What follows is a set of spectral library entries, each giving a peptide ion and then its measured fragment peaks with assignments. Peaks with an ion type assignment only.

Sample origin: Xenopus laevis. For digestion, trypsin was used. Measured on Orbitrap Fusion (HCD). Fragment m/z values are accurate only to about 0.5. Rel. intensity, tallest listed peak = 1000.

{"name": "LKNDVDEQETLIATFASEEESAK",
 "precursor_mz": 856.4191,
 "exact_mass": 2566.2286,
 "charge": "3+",
 "mz_array": [129.0, 147.1, 434.1, 471.2, 563.3, 634.2, 643.4, 692.3, 776.9, 779.2, 780.2, 813.4, 850.3, 851.4, 997.5, 998.4, 1098.5, 1099.5, 1169.6, 1170.5, 1172.5, 1282.6, 1283.5, 1285.7, 1286.5],
 "intensity_array": [954, 292, 416, 209, 442, 260, 239, 258, 444, 711, 317, 253, 1000, 660, 634, 378, 602, 407, 670, 569, 212, 295, 223, 306, 298],
 "assignment": ["y_1-H2O", "y_1", "y_4", "b_4", "y_5", "b_11-H2O^2+", "b_11^2+", "y_6", "b_14-H2O^2+", "y_7", "y_7 iso1", "y_15^2+", "y_8", "y_8 iso1", "y_9", "y_9 iso1", "y_10", "y_10 iso1", "y_11", "y_11 iso1", "b_10", "y_12", "y_12 iso1", "b_11", "b_11 iso1"]}
Confidence: 99%